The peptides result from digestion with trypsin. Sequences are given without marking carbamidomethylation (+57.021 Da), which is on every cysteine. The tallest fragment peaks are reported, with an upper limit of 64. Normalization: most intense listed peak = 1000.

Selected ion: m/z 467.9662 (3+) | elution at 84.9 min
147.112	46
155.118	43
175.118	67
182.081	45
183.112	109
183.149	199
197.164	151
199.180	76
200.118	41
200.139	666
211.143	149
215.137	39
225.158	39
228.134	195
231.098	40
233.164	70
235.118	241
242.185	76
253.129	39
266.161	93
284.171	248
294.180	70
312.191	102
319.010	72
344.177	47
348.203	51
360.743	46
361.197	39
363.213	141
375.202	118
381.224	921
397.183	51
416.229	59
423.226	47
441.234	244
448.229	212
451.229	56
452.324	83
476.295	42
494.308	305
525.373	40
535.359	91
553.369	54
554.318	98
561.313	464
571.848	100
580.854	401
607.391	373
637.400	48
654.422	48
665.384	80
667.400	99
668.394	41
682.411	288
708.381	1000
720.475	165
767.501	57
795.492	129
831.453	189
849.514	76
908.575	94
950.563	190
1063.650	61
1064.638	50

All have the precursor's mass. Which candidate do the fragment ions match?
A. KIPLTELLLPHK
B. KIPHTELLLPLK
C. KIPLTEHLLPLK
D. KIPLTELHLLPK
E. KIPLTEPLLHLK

Selected: A, KIPLTELLLPHK. Matched b and y ions by option: 18 for A, 7 for B, 13 for C, 14 for D and 13 for E.

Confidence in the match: 99%
Fragment assignments: {"381.22": "y(3)+", "580.85": "y(10)++", "607.39": "y(5)+", "494.31": "y(4)+", "682.41": "b(6)+", "284.17": "y(2)+", "441.23": "int PLTE", "235.12": "int PH", "183.15": "int IP-CO", "950.56": "y(8)+", "720.48": "y(6)+", "211.14": "int IP", "363.21": "y(3)-H2O+", "795.49": "b(7)+", "312.19": "int PLT", "571.85": "y(10)-H2O++", "667.40": "int PLTELL", "554.32": "int PLTEL", "908.58": "b(8)+", "266.16": "y(2)-H2O+", "535.36": "b(5)-H2O+", "452.32": "b(4)+", "665.38": "b(6)-NH3+", "849.51": "y(7)+", "242.19": "b(2)+", "294.18": "int PLT-H2O", "1063.65": "y(9)+", "767.50": "a(7)+", "553.37": "b(5)+", "348.20": "int LPH", "637.40": "y(11)++", "147.11": "y(1)+", "360.74": "y(6)++", "476.30": "y(4)-H2O+", "231.10": "int TE", "525.37": "a(5)+", "215.14": "int LT", "225.16": "b(2)-NH3+"}